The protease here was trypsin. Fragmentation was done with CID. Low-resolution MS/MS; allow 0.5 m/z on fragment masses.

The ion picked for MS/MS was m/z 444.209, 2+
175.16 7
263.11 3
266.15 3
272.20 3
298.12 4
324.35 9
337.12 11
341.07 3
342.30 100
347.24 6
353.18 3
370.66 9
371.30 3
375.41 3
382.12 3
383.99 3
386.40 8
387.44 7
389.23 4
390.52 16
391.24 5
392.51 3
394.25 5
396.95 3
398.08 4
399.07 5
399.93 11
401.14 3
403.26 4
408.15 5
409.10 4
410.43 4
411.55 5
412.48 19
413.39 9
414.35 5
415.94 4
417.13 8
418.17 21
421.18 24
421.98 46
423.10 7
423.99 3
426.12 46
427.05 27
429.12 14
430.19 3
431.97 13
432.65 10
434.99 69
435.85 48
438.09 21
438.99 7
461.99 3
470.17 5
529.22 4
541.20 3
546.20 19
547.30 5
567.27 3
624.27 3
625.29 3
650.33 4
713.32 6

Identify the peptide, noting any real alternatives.
FGHQAGDR
Probability correct: 0.95

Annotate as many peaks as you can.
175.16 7 y1
263.11 3 none
266.15 3 none
272.20 3 none
298.12 4 none
324.35 9 none
337.12 11 none
341.07 3 none
342.30 100 b3 or y6²⁺
347.24 6 y3
353.18 3 none
370.66 9 y7²⁺
371.30 3 none
375.41 3 none
382.12 3 none
383.99 3 none
386.40 8 none
387.44 7 none
389.23 4 none
390.52 16 none
391.24 5 none
392.51 3 none
394.25 5 none
396.95 3 none
398.08 4 none
399.07 5 none
399.93 11 none
401.14 3 none
403.26 4 none
408.15 5 none
409.10 4 none
410.43 4 none
411.55 5 none
412.48 19 none
413.39 9 none
414.35 5 none
415.94 4 none
417.13 8 none
418.17 21 y4
421.18 24 none
421.98 46 none
423.10 7 none
423.99 3 none
426.12 46 none
427.05 27 none
429.12 14 none
430.19 3 none
431.97 13 none
432.65 10 none
434.99 69 parent-H2O²⁺
435.85 48 none
438.09 21 none
438.99 7 none
461.99 3 none
470.17 5 b4
529.22 4 y5-NH3
541.20 3 b5
546.20 19 y5
547.30 5 y5 M+1
567.27 3 none
624.27 3 none
625.29 3 none
650.33 4 none
713.32 6 b7

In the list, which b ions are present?
b4, b5 and b7.